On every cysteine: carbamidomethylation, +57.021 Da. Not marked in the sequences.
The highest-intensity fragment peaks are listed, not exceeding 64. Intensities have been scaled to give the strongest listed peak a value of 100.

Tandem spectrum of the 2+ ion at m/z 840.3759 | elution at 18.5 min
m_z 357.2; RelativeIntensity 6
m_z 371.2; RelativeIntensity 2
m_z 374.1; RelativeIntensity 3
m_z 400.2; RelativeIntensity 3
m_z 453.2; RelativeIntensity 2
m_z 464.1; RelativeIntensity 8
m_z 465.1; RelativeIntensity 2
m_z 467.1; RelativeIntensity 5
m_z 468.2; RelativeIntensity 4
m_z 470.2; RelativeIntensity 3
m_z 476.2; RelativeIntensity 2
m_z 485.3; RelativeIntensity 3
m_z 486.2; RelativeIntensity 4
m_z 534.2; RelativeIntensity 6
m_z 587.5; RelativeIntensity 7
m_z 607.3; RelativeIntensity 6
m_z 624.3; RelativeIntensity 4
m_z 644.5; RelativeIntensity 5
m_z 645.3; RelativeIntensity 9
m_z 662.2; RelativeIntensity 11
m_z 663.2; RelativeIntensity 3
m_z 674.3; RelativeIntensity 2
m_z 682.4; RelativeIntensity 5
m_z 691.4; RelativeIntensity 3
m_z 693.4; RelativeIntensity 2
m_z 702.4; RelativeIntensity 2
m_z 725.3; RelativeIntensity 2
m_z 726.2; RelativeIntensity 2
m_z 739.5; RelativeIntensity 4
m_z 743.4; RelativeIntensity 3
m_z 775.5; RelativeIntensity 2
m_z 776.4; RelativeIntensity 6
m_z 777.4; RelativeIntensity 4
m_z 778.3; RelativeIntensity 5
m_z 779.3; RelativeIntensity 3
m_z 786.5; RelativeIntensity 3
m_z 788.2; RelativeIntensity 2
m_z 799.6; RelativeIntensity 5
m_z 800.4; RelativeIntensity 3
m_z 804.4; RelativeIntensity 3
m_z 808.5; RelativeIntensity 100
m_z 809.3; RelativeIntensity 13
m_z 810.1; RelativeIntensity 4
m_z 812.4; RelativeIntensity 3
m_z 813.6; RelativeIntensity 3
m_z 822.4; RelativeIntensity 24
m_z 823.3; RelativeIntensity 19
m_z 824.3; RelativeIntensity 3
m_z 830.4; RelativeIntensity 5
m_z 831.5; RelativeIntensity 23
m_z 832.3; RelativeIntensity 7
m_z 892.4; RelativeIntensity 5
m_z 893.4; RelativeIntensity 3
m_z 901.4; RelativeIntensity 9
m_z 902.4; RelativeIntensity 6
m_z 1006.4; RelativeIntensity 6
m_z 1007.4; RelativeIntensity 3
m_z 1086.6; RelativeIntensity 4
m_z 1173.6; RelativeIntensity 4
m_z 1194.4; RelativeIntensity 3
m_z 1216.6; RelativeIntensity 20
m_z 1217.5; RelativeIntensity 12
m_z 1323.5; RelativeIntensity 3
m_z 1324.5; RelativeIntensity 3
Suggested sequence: DSNM(ox)PLNNSSQEVTK (probable)
Error: -5.7 ppm
Share of listed intensity explained: 23%
Cleavages seen: 6 of 14
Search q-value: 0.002
Neutral mass: 1678.737 Da
Cleavage: one end was not made by the enzyme
Residues the ladder does not order: D1-M4, P5-L6, S10-Q11, E12-K15
Marked peaks:
m_z 357.2; RelativeIntensity 6; assignment ?
m_z 371.2; RelativeIntensity 2; assignment ?
m_z 374.1; RelativeIntensity 3; assignment ?
m_z 400.2; RelativeIntensity 3; assignment ?
m_z 453.2; RelativeIntensity 2; assignment ?
m_z 464.1; RelativeIntensity 8; assignment b4
m_z 465.1; RelativeIntensity 2; assignment b4 isotope
m_z 467.1; RelativeIntensity 5; assignment ?
m_z 468.2; RelativeIntensity 4; assignment ?
m_z 470.2; RelativeIntensity 3; assignment ?
m_z 476.2; RelativeIntensity 2; assignment y4
m_z 485.3; RelativeIntensity 3; assignment ?
m_z 486.2; RelativeIntensity 4; assignment ?
m_z 534.2; RelativeIntensity 6; assignment ?
m_z 587.5; RelativeIntensity 7; assignment ?
m_z 607.3; RelativeIntensity 6; assignment ?
m_z 624.3; RelativeIntensity 4; assignment ?
m_z 644.5; RelativeIntensity 5; assignment ?
m_z 645.3; RelativeIntensity 9; assignment ?
m_z 662.2; RelativeIntensity 11; assignment ?
m_z 663.2; RelativeIntensity 3; assignment ?
m_z 674.3; RelativeIntensity 2; assignment b6
m_z 682.4; RelativeIntensity 5; assignment ?
m_z 691.4; RelativeIntensity 3; assignment y6
m_z 693.4; RelativeIntensity 2; assignment ?
m_z 702.4; RelativeIntensity 2; assignment ?
m_z 725.3; RelativeIntensity 2; assignment ?
m_z 726.2; RelativeIntensity 2; assignment ?
m_z 739.5; RelativeIntensity 4; assignment ?
m_z 743.4; RelativeIntensity 3; assignment ?
m_z 775.5; RelativeIntensity 2; assignment ?
m_z 776.4; RelativeIntensity 6; assignment ?
m_z 777.4; RelativeIntensity 4; assignment ?
m_z 778.3; RelativeIntensity 5; assignment y7
m_z 779.3; RelativeIntensity 3; assignment y7 isotope
m_z 786.5; RelativeIntensity 3; assignment ?
m_z 788.2; RelativeIntensity 2; assignment ?
m_z 799.6; RelativeIntensity 5; assignment ?
m_z 800.4; RelativeIntensity 3; assignment ?
m_z 804.4; RelativeIntensity 3; assignment ?
m_z 808.5; RelativeIntensity 100; assignment ?
m_z 809.3; RelativeIntensity 13; assignment ?
m_z 810.1; RelativeIntensity 4; assignment ?
m_z 812.4; RelativeIntensity 3; assignment ?
m_z 813.6; RelativeIntensity 3; assignment ?
m_z 822.4; RelativeIntensity 24; assignment ?
m_z 823.3; RelativeIntensity 19; assignment ?
m_z 824.3; RelativeIntensity 3; assignment ?
m_z 830.4; RelativeIntensity 5; assignment ?
m_z 831.5; RelativeIntensity 23; assignment parent-H2O++
m_z 832.3; RelativeIntensity 7; assignment ?
m_z 892.4; RelativeIntensity 5; assignment y8
m_z 893.4; RelativeIntensity 3; assignment y8 isotope
m_z 901.4; RelativeIntensity 9; assignment ?
m_z 902.4; RelativeIntensity 6; assignment b8
m_z 1006.4; RelativeIntensity 6; assignment y9
m_z 1007.4; RelativeIntensity 3; assignment y9 isotope
m_z 1086.6; RelativeIntensity 4; assignment ?
m_z 1173.6; RelativeIntensity 4; assignment ?
m_z 1194.4; RelativeIntensity 3; assignment ?
m_z 1216.6; RelativeIntensity 20; assignment y11
m_z 1217.5; RelativeIntensity 12; assignment y11 isotope
m_z 1323.5; RelativeIntensity 3; assignment ?
m_z 1324.5; RelativeIntensity 3; assignment ?

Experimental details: Sample conditions: run type: standard; material: synthetic tryptic peptide pool. Which instrument and fragmentation? Orbitrap Fusion ETD and CID. Fragment tolerance: 0.5 m/z. Origin: chemical peptide synthesis.